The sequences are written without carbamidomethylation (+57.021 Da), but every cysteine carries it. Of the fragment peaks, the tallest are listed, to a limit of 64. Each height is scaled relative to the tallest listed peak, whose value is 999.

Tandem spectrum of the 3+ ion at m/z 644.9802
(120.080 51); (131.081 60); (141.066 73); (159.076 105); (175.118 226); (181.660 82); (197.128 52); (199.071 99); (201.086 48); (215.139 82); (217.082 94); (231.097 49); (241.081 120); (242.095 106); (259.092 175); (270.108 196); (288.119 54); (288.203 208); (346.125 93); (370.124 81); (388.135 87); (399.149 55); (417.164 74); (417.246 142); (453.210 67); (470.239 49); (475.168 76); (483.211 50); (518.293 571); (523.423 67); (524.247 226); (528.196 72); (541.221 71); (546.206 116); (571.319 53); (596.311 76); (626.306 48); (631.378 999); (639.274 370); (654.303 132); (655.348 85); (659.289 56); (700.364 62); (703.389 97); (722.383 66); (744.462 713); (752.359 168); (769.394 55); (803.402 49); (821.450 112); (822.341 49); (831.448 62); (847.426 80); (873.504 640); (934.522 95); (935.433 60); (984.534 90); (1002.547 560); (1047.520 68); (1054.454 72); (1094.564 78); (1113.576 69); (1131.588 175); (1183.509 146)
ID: EVGVDTGGCNIQFAVNPR
Posterior probability: 0.60
Neutral mass: 1931.919 Da
Assignments: 175.118 y(1), 703.389 y(6), 831.448 y(7), 120.080 imm. F
Likely co-fragmented peptide: ASEEEILTEIR (2+), giving 159.076 b(2), 288.119 b(3), 288.203 y(2), 417.164 b(4), 417.246 y(3), 518.293 y(4), 546.206 b(5), 631.378 y(5), 659.289 b(6), 744.462 y(6), 873.504 y(7), 1002.547 y(8), 1131.588 y(9)

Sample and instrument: This sample is of Mycobacterium tuberculosis H37Rv origin. The proteins were cleaved with trypsin. Spectra were acquired on Orbitrap Eclipse.